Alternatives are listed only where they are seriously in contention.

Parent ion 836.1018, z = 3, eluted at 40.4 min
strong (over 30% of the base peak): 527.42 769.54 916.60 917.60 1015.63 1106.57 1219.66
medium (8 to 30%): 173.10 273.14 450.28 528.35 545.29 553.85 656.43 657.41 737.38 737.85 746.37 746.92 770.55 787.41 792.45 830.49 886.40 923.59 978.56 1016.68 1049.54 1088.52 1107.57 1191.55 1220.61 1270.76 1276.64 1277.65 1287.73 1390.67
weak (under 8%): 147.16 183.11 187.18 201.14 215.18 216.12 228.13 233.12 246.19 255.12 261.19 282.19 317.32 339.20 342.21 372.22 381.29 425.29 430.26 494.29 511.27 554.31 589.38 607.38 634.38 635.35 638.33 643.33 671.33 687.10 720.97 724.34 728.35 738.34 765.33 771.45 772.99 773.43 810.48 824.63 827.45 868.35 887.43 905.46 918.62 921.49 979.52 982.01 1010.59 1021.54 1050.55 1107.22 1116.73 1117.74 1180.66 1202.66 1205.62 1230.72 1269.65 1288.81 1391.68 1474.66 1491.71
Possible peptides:
  EEIRDENYGLGNTVFLEPIAVK: 0.99
Modifications: none | Elemental formula: C112H176N28O37 | Calculated mass: 2505.2751 Da | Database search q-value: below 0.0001 | Protein: Metal dependent phosphohydrolase (Nmar_0735, A9A4E2) | Location: 352-373 | Measured neutral mass: 2505.284 Da
Peak identities: y(1) 147.16; y(2) 246.19; y(3) 317.32; b(3) 372.22; y(4) 430.26; b(4)-17 511.27; y(5) 527.42; b(9)^2 553.85; b(5) 643.33; y(6) 656.43; y(6) M+1 657.41; b(13)-18^2 737.38; b(13)^2 746.37; y(7) 769.54; y(7) M+1 770.55; prec-18^3 830.49; b(7) 886.40; b(7) M+1 887.43; y(8) 916.60; y(8) M+1 917.60; y(17)-18^2 923.59; y(9) 1015.63; y(9) M+1 1016.68; a(8) 1021.54; b(8) 1049.54; b(8) M+1 1050.55; b(9)-18 1088.52; b(9) 1106.57; y(10) 1116.73; y(10) M+1 1117.74; a(10) 1191.55; b(10)-17 1202.66; b(10) 1219.66; b(10) M+1 1220.61; y(11) 1230.72; y(12)-17 1270.76; b(11) 1276.64; b(11) M+1 1277.65; y(12) 1287.73; y(12) M+1 1288.81; b(12) 1390.67; b(12) M+1 1391.68; b(13)-17 1474.66; b(13) 1491.71

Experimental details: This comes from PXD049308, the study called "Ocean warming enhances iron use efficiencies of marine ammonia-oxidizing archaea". The biological source of the sample is Nitrosopumilus maritimus SCM1. Sample details: strain: SCM1; material: whole cells; medium: trace metal clean medium with 1 mM ammonia. Peptides were produced with trypsin as the protease. Spectra from Orbitrap Fusion. MS2 resolution: low (0.5 m/z tolerance).